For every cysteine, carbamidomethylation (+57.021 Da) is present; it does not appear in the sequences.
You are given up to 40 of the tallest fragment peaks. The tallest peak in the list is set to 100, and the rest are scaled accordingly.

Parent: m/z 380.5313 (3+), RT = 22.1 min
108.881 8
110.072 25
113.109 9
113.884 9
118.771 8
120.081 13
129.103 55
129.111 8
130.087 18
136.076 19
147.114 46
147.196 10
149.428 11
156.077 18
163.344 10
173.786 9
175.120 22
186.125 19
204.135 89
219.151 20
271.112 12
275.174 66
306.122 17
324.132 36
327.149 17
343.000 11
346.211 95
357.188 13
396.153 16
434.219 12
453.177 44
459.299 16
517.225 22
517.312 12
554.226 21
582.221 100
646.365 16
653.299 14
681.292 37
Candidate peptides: {"AN[+0.9840]HEEVLAAGK": "high, 95%"}
Modifications: deamidation on N2; Mass error: +9.0 ppm; Protein match: Purine nucleoside phosphorylase (PNP, P00491); Residues: 255-265; Organism: Homo sapiens; Neutral mass: 1138.572 Da
Fragment annotation: 110.072 immonium H | 129.103 y1-H2O | 130.087 y1-NH3 | 147.114 y1 | 186.125 y2-H2O | 204.135 y2 | 275.174 y3 | 306.122 b3-H2O | 324.132 b3 | 346.211 y4 | 396.153 internal HEE | 453.177 b4 | 459.299 y5 | 554.226 a5 | 582.221 b5 | 653.299 a6 | 681.292 b6

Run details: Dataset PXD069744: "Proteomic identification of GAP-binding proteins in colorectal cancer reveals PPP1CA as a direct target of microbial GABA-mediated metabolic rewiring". The biological source of the sample is Homo sapiens. Experimental condition: strain: RKO; material: cell lysate; health: colorectal cancer; treatment: glyceraldehyde 3-phosphate. Protein cleavage by trypsin. The measurements used Orbitrap Fusion Lumos as the mass spectrometer and HCD for fragmentation.